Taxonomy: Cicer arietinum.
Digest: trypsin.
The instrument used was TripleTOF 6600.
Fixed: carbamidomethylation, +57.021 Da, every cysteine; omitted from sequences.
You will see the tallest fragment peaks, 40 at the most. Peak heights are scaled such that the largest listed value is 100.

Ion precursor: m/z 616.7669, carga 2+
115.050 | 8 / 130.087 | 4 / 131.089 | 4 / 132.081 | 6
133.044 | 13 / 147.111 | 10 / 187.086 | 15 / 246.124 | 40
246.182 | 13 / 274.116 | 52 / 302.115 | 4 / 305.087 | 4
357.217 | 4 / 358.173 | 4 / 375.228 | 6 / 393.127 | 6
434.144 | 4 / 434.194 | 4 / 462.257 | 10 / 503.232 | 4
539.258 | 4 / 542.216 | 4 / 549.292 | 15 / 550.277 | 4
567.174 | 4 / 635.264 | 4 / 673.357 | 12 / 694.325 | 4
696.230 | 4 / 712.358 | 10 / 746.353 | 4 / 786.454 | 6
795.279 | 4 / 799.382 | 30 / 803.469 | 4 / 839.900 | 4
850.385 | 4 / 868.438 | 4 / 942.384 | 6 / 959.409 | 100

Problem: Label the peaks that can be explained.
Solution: y1 +K 147.111, y2 +V 246.182, y3 +E 375.228, y4 +S 462.257, y5 +S 549.292, y6 +Y 712.358, y7 +S 799.382, y8 +C 959.409, b2 +SW 274.116, b3 +C 434.144, y1-NH3 130.087, y3-H2O 357.217, y8-NH3 942.384, a2 246.124, immonium C(cam) 133.044

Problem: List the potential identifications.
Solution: {"SWCSYSSEVK": "99%"}